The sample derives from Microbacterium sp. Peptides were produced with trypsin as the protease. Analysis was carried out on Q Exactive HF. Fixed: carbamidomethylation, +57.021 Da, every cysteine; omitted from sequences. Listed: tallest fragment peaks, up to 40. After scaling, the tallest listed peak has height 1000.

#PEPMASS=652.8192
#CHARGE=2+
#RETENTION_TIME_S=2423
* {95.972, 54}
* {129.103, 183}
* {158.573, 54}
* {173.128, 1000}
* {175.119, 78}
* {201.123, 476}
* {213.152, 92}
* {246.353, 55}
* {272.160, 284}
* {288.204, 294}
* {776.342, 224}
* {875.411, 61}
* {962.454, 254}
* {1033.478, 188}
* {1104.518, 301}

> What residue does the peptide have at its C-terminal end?
The residue is arginine (R).

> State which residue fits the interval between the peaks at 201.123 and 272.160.
Here the gap is 71.037, a match for alanine (A) with its residue mass of 71.037.

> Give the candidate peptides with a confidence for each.
SIAASVEDEDLR
Match confidence: 0.99

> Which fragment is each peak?
173.128 = a2, 201.123 = b2, 1104.518 = y10, 288.204 = y2, 272.160 = b3, 962.454 = y8, 776.342 = y6, 1033.478 = y9, 175.119 = y1, 875.411 = y7